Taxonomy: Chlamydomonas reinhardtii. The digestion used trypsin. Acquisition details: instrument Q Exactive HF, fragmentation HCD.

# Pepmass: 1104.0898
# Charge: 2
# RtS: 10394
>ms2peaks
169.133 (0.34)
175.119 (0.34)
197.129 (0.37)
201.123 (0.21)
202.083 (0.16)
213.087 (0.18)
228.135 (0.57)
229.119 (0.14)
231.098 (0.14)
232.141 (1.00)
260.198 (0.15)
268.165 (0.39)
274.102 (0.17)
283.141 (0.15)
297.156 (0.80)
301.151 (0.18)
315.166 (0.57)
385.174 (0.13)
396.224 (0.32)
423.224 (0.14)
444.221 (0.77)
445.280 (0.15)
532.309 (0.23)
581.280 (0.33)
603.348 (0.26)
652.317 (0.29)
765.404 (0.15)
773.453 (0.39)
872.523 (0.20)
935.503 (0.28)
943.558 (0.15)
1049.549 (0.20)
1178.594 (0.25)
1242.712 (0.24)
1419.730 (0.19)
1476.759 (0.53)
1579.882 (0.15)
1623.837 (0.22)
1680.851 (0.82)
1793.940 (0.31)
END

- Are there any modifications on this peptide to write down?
  None.

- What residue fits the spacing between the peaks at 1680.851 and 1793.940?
  With a residue mass of 113.084, leucine or isoleucine (L/I) matches the gap of 113.089.

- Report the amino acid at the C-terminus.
  Arginine, symbol R.

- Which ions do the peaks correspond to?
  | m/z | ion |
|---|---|
| 175.119 | y(1) |
| 232.141 | y(2) |
| 444.221 | y(4) |
| 581.280 | y(5) |
| 652.317 | y(6) |
| 765.404 | y(7) |
| 935.503 | y(9) |
| 1049.549 | y(10) |
| 1178.594 | y(11) |
| 1419.730 | y(14) |
| 1476.759 | y(15) |
| 1623.837 | y(16) |
| 1680.851 | y(17) |
| 1793.940 | y(18) |
| 228.135 | b(2) |
| 315.166 | b(3) |
| 297.156 | b(3)-H2O |
| 396.224 | b(4)-H2O |
| 202.083 | internal NS |
| 213.087 | internal PD |
| 283.141 | internal NSV-H2O |
| 301.151 | internal NSV |

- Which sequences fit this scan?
  #1 LNSVIGFGGAIENGLIAHPDGR [very high]

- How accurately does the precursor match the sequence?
  The computed m/z is 1104.0820; the error is therefore +7.1 ppm.

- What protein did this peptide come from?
  Cilia- and flagella-associated protein 52 (CFAP52, A8ILK1), residues 7 to 28 (not unique: other genes encoding it, 1).

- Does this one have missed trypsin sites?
  The peptide contains none.

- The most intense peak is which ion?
  m/z 232.141 = y(2); the last 2 residues (GR), charge 1+.